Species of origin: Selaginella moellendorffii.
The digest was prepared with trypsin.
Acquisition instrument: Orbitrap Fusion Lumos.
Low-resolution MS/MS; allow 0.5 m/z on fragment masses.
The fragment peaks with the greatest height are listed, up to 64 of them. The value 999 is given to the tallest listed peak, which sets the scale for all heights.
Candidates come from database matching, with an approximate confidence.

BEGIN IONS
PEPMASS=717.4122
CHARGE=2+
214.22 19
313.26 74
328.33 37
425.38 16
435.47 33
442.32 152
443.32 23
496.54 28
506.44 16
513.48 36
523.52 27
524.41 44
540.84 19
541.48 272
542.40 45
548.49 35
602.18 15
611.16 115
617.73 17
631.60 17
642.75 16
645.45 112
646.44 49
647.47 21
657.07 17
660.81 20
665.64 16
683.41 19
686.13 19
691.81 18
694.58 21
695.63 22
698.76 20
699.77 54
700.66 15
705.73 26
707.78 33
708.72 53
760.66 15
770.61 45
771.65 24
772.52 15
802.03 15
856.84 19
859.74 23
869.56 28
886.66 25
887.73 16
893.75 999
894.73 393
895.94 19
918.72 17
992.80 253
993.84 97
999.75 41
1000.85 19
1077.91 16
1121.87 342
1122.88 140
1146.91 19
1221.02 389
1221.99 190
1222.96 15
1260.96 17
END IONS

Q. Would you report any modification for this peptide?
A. Nope.

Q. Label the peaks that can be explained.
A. [(313.26, "b3"), (435.47, "y3"), (442.32, "b4"), (443.32, "b4 isotope"), (513.48, "a5"), (523.52, "b5-H2O"), (524.41, "b5-NH3"), (541.48, "b5"), (542.40, "b5 isotope"), (548.49, "y4"), (611.16, "y10^2"), (660.81, "y11^2"), (695.63, "y5"), (708.72, "precursor-H2O^2"), (869.56, "b8-NH3"), (886.66, "b8"), (887.73, "b8 isotope"), (893.75, "y7"), (894.73, "y7 isotope"), (992.80, "y8"), (993.84, "y8 isotope"), (999.75, "b9"), (1000.85, "b9 isotope"), (1121.87, "y9"), (1122.88, "y9 isotope"), (1221.02, "y10"), (1221.99, "y10 isotope")]

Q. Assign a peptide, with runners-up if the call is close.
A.
#1 NVVEVPTFLFIR | 0.99

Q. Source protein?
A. Thioredoxin domain-containing protein (SELMODRAFT_25342, D8T1R0), residues 191 to 202; number of other genes with the same peptide: 1.

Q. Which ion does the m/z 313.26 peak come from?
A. That peak, m/z 313.26, is b3: the first 3 residues (NVV), charge 1+.